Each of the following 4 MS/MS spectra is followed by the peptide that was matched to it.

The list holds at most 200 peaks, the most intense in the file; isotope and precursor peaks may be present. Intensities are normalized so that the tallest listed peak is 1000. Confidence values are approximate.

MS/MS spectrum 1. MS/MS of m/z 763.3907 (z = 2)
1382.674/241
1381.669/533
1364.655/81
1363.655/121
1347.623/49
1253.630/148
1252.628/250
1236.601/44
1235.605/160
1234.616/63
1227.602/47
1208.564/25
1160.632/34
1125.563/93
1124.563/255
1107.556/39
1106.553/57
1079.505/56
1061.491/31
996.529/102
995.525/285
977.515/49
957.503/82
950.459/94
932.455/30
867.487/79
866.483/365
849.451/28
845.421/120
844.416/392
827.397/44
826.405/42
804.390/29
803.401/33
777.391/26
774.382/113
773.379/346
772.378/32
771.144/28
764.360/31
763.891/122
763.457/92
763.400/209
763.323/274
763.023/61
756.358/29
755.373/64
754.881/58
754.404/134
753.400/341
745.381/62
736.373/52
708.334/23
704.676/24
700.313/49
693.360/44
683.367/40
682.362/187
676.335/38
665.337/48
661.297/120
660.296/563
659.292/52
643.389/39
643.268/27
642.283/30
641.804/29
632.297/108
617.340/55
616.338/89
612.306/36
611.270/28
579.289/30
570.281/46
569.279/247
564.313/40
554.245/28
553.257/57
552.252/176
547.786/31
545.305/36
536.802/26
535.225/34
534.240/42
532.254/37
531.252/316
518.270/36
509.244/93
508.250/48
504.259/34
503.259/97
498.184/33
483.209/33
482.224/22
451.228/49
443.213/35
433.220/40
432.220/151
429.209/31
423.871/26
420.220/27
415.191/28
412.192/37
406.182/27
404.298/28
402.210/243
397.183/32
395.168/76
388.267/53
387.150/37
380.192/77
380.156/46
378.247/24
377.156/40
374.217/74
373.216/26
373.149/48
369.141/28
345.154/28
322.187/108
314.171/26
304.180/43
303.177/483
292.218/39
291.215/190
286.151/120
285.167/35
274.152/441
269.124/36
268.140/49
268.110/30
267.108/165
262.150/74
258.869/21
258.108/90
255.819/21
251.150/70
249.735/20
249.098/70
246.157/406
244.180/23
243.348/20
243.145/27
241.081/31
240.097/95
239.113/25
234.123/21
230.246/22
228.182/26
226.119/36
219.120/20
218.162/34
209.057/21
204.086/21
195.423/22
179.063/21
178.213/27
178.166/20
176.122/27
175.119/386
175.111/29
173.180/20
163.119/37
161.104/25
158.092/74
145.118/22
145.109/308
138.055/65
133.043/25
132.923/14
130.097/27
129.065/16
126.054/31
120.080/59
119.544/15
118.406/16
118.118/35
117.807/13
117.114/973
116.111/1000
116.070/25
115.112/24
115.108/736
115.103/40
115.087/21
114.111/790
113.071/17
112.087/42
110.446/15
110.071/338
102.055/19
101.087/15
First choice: [iTRAQ4plex]-EQEELALHEQR
Assignment confidence: 99%
Bond coverage: 10 of 10
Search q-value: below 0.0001
Peak assignments:
* 102.055 = imm E
* 110.071 = imm H
* 112.087 = imm R-NH3
* 114.111 = reporter
* 115.103 = reporter
* 115.108 = reporter
* 115.112 = reporter
* 116.111 = reporter
* 117.114 = reporter
* 118.118 = reporter isotope
* 145.109 = cleaved tag
* 158.092 = y1-NH3
* 175.119 = y1
* 176.122 = y1 isotope
* 239.113 = HE-CO internal
* 240.097 = QE-H2O internal
* 246.157 = a1
* 249.098 = HE-H2O internal
* 251.150 = LH internal
* 258.108 = QE internal
* 267.108 = HE internal
* 268.110 = HE internal isotope
* 274.152 = b1
* 285.167 = y2-H2O
* 286.151 = y2-NH3
* 303.177 = y2
* 304.180 = y2 isotope
* 314.171 = ELA internal
* 322.187 = ALH internal
* 369.141 = QEE-H2O internal
* 374.217 = a2
* 377.156 = HEQ-H2O internal
* 380.192 = LHE internal
* 387.150 = QEE internal
* 395.168 = HEQ internal
* 402.210 = b2
* 415.191 = y3-NH3
* 432.220 = y3
* 433.220 = y3 isotope
* 443.213 = EELA internal
* 451.228 = ALHE internal
* 503.259 = a3
* 504.259 = a3 isotope
* 508.250 = LHEQ internal
* 531.252 = b3
* 532.254 = b3 isotope
* 547.786 = b8++
* 552.252 = y4-NH3
* 553.257 = y4-NH3 isotope
* 569.279 = y4
* 570.281 = y4 isotope
* 612.306 = b9++
* 632.297 = a4
* 642.283 = b4-H2O
* 643.268 = b4-NH3
* 660.296 = b4
* 661.297 = b4 isotope
* 665.337 = y5-NH3
* 676.335 = b10++
* 682.362 = y5
* 683.367 = y5 isotope
* 736.373 = y6-NH3
* 745.381 = a5
* 753.400 = y6
* 754.404 = y6 isotope
* 754.881 = prec-NH3++
* 755.373 = b5-H2O
* 756.358 = b5-NH3
* 773.379 = b5
* 774.382 = b5 isotope
* 826.405 = b6-H2O
* 827.397 = b6-NH3
* 844.416 = b6
* 845.421 = b6 isotope
* 849.451 = y7-NH3
* 866.483 = y7
* 867.487 = y7 isotope
* 957.503 = b7
* 977.515 = y8-H2O
* 995.525 = y8
* 996.529 = y8 isotope
* 1106.553 = y9-H2O
* 1107.556 = y9-H2O isotope
* 1124.563 = y9
* 1125.563 = y9 isotope
* 1234.616 = y10-H2O
* 1235.605 = y10-NH3
* 1236.601 = y10-NH3 isotope
* 1252.628 = y10
* 1253.630 = y10 isotope

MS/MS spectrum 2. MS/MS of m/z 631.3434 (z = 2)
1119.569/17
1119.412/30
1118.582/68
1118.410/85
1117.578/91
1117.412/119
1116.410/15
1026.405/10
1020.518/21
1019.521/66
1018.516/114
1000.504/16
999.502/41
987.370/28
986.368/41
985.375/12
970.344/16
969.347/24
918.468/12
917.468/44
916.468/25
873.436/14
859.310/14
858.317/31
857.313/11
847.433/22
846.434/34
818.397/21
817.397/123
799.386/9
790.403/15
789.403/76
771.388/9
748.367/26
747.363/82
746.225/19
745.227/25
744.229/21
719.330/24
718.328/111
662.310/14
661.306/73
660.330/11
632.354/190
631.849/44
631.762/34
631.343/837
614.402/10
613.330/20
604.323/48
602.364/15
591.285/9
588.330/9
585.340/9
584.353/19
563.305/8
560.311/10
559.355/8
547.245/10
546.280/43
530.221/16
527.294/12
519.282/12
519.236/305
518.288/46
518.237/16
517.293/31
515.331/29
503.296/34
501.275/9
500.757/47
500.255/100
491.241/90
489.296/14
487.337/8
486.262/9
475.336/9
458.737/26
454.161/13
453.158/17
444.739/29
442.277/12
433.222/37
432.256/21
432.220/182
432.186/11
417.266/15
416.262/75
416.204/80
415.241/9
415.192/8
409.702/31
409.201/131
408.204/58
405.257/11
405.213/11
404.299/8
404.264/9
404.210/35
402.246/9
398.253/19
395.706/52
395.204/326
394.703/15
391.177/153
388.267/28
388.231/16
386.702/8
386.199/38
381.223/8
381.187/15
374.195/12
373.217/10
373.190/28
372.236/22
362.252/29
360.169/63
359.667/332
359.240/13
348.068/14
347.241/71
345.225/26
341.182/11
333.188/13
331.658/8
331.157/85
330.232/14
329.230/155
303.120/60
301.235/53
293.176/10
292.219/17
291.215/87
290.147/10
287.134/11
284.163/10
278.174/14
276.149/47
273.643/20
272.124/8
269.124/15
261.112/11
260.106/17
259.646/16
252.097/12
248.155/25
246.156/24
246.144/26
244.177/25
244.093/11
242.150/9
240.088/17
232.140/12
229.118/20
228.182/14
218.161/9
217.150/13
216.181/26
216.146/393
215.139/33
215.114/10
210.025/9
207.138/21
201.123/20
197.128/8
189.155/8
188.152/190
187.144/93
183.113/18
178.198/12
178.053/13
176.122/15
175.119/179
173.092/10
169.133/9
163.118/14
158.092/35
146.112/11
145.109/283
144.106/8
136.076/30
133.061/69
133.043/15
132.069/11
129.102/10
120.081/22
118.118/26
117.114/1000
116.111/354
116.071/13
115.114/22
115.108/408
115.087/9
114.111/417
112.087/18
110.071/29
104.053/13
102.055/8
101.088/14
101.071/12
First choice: [iTRAQ4plex]-VTAVSIDGAER
Assignment confidence: 99%
Bond coverage: 8 of 10
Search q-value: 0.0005
Peak assignments:
* 102.055 = imm E
* 112.087 = imm R-NH3
* 114.111 = reporter
* 115.108 = reporter
* 115.114 = reporter
* 116.111 = reporter
* 117.114 = reporter
* 118.118 = reporter isotope
* 145.109 = cleaved tag
* 146.112 = cleaved tag isotope
* 158.092 = y1-NH3
* 175.119 = y1
* 176.122 = y1 isotope
* 216.181 = a1
* 244.177 = b1
* 287.134 = y2-NH3
* 345.225 = b2
* 388.267 = a3
* 398.253 = b3-H2O
* 415.192 = y4-NH3
* 416.262 = b3
* 417.266 = b3 isotope
* 432.220 = y4
* 433.222 = y4 isotope
* 487.337 = a4
* 515.331 = b4
* 530.221 = y5-NH3
* 547.245 = y5
* 584.353 = b5-H2O
* 602.364 = b5
* 631.343 = prec++
* 631.849 = prec++ isotope
* 660.330 = y6
* 747.363 = y7
* 748.367 = y7 isotope
* 846.434 = y8
* 847.433 = y8 isotope
* 917.468 = y9
* 918.468 = y9 isotope
* 1018.516 = y10
* 1019.521 = y10 isotope
* 1020.518 = y10 2nd isotope

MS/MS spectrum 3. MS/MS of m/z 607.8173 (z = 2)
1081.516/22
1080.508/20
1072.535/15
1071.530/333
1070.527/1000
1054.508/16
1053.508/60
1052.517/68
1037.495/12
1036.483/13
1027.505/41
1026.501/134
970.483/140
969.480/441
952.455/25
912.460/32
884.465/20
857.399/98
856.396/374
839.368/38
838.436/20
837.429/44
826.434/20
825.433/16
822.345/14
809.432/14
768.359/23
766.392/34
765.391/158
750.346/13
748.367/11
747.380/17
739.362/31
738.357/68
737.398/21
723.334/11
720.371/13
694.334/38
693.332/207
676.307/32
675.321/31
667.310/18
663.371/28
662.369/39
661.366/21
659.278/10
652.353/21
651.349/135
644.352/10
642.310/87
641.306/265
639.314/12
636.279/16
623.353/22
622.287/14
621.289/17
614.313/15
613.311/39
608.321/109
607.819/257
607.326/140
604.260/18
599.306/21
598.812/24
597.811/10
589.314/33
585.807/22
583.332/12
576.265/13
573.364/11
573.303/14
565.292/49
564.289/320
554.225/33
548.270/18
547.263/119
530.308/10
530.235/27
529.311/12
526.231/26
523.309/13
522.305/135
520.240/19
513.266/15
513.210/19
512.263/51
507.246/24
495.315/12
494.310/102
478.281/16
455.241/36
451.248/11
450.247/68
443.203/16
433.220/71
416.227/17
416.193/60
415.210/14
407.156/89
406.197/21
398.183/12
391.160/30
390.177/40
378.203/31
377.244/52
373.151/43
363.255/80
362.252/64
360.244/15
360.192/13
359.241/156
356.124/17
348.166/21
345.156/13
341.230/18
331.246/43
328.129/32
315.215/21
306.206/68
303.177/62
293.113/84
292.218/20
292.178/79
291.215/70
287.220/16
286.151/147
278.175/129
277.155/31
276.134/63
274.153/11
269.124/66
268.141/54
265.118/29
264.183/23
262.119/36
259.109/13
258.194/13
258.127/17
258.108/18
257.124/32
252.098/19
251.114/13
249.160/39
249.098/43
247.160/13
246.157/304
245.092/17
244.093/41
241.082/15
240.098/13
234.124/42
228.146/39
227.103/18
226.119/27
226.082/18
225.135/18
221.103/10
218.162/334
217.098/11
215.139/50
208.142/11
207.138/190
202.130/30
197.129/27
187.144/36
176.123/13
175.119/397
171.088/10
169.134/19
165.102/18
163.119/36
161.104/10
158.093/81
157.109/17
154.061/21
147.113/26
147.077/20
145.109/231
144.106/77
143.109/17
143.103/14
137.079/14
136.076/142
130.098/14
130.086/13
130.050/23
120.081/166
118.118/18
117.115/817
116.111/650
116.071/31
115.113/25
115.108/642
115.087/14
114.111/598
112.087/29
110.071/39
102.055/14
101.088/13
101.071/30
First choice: [iTRAQ4plex]-TLYENFQR
Assignment confidence: 99%
Bond coverage: 7 of 7
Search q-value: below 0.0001
Peak assignments:
* 101.071 = imm Q
* 102.055 = imm E
* 112.087 = imm R-NH3
* 114.111 = reporter
* 115.108 = reporter
* 115.113 = reporter
* 116.111 = reporter
* 117.115 = reporter
* 118.118 = reporter isotope
* 120.081 = imm F
* 136.076 = imm Y
* 137.079 = imm Y isotope
* 145.109 = cleaved tag
* 157.109 = y1-H2O
* 158.093 = y1-NH3
* 175.119 = y1
* 176.123 = y1 isotope
* 218.162 = a1
* 226.082 = EN-H2O internal
* 234.124 = NF-CO internal
* 244.093 = EN internal
* 246.157 = b1
* 247.160 = b1 isotope
* 249.160 = LY-CO internal
* 262.119 = NF internal
* 265.118 = YE-CO internal
* 276.134 = FQ internal
* 277.155 = LY internal
* 286.151 = y2-NH3
* 293.113 = YE internal
* 303.177 = y2
* 331.246 = a2
* 341.230 = b2-H2O
* 359.241 = b2
* 360.244 = b2 isotope
* 373.151 = ENF-H2O internal
* 390.177 = NFQ internal
* 391.160 = ENF internal
* 406.197 = LYE internal
* 407.156 = YEN internal
* 433.220 = y3-NH3
* 450.247 = y3
* 451.248 = y3 isotope
* 494.310 = a3
* 495.315 = a3 isotope
* 520.240 = LYEN internal
* 522.305 = b3
* 523.309 = b3 isotope
* 547.263 = y4-NH3
* 548.270 = y4-NH3 isotope
* 554.225 = YENF internal
* 564.289 = y4
* 565.292 = y4 isotope
* 598.812 = prec-H2O++
* 599.306 = prec-NH3++
* 607.819 = prec++
* 608.321 = prec++ isotope
* 623.353 = a4
* 651.349 = b4
* 652.353 = b4 isotope
* 675.321 = y5-H2O
* 676.307 = y5-NH3
* 693.332 = y5
* 694.334 = y5 isotope
* 737.398 = a5
* 747.380 = b5-H2O
* 748.367 = b5-NH3
* 765.391 = b5
* 766.392 = b5 isotope
* 839.368 = y6-NH3
* 856.396 = y6
* 857.399 = y6 isotope
* 884.465 = a6
* 912.460 = b6
* 952.455 = y7-NH3
* 969.480 = y7
* 970.483 = y7 isotope

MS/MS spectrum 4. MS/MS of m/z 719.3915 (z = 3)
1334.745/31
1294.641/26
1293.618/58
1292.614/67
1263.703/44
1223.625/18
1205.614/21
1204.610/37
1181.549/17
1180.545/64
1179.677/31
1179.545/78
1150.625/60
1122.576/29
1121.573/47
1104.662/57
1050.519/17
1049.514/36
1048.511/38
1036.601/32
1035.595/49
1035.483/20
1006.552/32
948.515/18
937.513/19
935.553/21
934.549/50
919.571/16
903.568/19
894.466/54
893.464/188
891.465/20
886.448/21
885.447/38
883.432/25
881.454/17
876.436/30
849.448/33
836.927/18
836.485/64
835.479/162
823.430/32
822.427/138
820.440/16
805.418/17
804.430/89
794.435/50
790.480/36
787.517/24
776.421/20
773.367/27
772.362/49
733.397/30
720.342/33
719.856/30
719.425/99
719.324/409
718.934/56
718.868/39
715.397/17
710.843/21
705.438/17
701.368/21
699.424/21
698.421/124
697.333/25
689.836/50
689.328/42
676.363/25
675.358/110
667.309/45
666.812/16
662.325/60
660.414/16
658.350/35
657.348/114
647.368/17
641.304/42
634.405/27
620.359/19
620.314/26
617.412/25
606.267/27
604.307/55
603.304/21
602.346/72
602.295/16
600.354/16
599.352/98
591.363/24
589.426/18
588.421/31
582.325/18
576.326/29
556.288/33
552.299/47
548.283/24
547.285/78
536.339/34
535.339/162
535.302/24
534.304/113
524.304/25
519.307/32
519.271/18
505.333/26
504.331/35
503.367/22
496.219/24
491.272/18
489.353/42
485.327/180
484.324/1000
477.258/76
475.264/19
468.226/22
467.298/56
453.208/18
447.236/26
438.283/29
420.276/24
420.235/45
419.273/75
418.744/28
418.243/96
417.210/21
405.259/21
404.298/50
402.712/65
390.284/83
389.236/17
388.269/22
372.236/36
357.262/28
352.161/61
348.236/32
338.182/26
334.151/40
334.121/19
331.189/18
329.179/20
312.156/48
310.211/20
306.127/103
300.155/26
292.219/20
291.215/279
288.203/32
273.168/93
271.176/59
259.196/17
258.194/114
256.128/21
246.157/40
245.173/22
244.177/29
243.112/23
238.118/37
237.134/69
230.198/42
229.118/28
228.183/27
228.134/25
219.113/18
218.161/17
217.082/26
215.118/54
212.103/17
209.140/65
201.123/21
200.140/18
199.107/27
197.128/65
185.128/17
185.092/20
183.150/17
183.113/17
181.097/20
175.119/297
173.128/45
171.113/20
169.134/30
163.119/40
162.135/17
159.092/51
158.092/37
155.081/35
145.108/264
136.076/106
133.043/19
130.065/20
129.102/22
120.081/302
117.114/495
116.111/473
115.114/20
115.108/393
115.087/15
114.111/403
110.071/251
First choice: [iTRAQ4plex]-QFGPTFALDTVHVDPVIR
Assignment confidence: 99%
Bond coverage: 16 of 17
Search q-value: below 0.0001
Peak assignments:
* 110.071 = imm H
* 114.111 = reporter
* 115.108 = reporter
* 115.114 = reporter
* 116.111 = reporter
* 117.114 = reporter
* 120.081 = imm F
* 145.108 = cleaved tag
* 155.081 = GP internal
* 158.092 = y1-NH3
* 169.134 = PV-CO internal
* 171.113 = PT-CO internal
* 173.128 = TV-CO internal
* 175.119 = y1
* 181.097 = PT-H2O internal
* 183.113 = TV-H2O internal
* 185.128 = AL internal
* 197.128 = PV internal
* 199.107 = PT internal
* 201.123 = TV internal
* 209.140 = VH-CO internal
* 217.082 = DT internal
* 219.113 = FA internal
* 229.118 = LD internal
* 237.134 = VH internal
* 238.118 = GPT-H2O internal
* 245.173 = a1
* 256.128 = GPT internal
* 271.176 = y2-NH3
* 273.168 = b1
* 288.203 = y2
* 300.155 = ALD internal
* 310.211 = PVI internal
* 312.156 = VDP internal
* 338.182 = TVH internal
* 352.161 = HVD internal
* 417.210 = PTFA internal
* 418.243 = y7++
* 418.744 = y7++ isotope
* 420.235 = b2
* 453.208 = DTVH internal
* 467.298 = y4-NH3
* 477.258 = b3
* 484.324 = y4
* 485.327 = y4 isotope
* 582.325 = y5-NH3
* 599.352 = y5
* 600.354 = y5 isotope
* 647.368 = a5
* 657.348 = b5-H2O
* 658.350 = b5-H2O isotope
* 675.358 = b5
* 676.363 = b5 isotope
* 698.421 = y6
* 699.424 = y6 isotope
* 794.435 = a6
* 822.427 = b6
* 823.430 = b6 isotope
* 835.479 = y7
* 836.485 = y7 isotope
* 836.927 = b14++
* 876.436 = b7-NH3
* 885.447 = b15++
* 893.464 = b7
* 894.466 = b7 isotope
* 934.549 = y8
* 935.553 = y8 isotope
* 1006.552 = b8
* 1035.595 = y9
* 1036.601 = y9 isotope
* 1121.573 = b9
* 1122.576 = b9 isotope
* 1150.625 = y10
* 1204.610 = b10-H2O
* 1205.614 = b10-H2O isotope
* 1263.703 = y11
* 1334.745 = y12

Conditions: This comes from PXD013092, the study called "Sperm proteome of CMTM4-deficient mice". This one is from Mus musculus. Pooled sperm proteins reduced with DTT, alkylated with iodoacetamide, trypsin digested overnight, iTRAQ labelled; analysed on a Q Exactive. Experimental condition: material: sperm; itraq mix: Cmtm4 knockout and wild type. Protein digestion was performed with trypsin. The spectra were recorded on Q Exactive.